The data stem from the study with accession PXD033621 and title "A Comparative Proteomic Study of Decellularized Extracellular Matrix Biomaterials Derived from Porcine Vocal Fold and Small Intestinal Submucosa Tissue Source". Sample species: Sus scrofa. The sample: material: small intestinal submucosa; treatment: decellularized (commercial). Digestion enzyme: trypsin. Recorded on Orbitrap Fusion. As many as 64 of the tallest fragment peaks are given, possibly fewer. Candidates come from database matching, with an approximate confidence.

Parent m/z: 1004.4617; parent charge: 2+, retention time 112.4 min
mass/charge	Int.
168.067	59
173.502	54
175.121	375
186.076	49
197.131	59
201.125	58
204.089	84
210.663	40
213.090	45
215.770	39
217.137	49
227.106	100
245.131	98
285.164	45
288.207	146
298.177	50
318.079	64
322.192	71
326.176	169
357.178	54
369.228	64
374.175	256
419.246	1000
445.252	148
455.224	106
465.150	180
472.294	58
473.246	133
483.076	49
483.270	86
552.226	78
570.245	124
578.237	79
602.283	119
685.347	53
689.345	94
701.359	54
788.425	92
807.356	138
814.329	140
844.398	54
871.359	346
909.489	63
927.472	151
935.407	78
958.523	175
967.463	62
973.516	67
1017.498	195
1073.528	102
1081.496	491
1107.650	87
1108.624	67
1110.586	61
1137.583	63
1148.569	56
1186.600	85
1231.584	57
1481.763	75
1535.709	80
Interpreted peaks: 175.121 y1; 322.192 y2; 419.246 y3; 570.245 y4; 814.329 y6; 871.359 y7; 1081.496 y9; 1535.709 y13; 245.131 b2; 374.175 b3; 473.246 b4; 1137.583 b10; 217.137 a2; 445.252 a4; 197.131 internal VP; 213.090 internal PD; 227.106 internal PE; 326.176 internal PEV
Potential peptides:
1. FPEVPDLEPLGP[Oxidation]MC[Trioxidation]PFR [45%]
2. FPEVPDLEPLGPM[Oxidation]C[Trioxidation]PFR [45%]
Positional isomers that this scan does not fully resolve.
Precursor neutral mass: 2006.909 Da